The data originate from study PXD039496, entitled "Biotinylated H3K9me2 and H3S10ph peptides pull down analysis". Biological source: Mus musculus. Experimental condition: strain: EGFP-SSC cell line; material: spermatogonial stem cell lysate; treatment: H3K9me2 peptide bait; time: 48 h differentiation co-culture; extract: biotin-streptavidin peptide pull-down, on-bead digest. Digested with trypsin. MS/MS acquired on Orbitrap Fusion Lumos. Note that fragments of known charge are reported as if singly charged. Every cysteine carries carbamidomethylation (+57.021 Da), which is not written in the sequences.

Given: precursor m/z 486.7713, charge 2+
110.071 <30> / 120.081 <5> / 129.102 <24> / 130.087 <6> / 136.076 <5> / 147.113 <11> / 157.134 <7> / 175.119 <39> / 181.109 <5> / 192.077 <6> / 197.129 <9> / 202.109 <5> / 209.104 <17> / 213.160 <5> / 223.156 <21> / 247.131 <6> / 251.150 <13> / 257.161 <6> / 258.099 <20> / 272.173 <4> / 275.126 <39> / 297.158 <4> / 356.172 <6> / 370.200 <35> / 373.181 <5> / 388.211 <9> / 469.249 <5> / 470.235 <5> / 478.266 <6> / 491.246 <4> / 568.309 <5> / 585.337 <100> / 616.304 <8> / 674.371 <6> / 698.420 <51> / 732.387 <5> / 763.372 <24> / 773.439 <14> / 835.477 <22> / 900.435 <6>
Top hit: HHIPVVDR
P(correct): 0.95
Chemical formula: C43H69N15O11
Error: -2.1 ppm
Share of listed intensity explained: 63%
Bond coverage: 4 of 7
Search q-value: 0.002
Neutral mass: 971.528 Da
Order not fixed by the main ion series: P4-D7
Assigned peaks:
y(1)	175.119
y(5)	585.337
y(6)	698.420
y(7)	835.477
b(2)	275.126
b(3)	388.211
y(5)-NH3	568.309
b(3)-H2O	370.200
a(2)	247.131
int. PV	197.129
int. HI-CO	223.156
int. HI	251.150
immonium H	110.071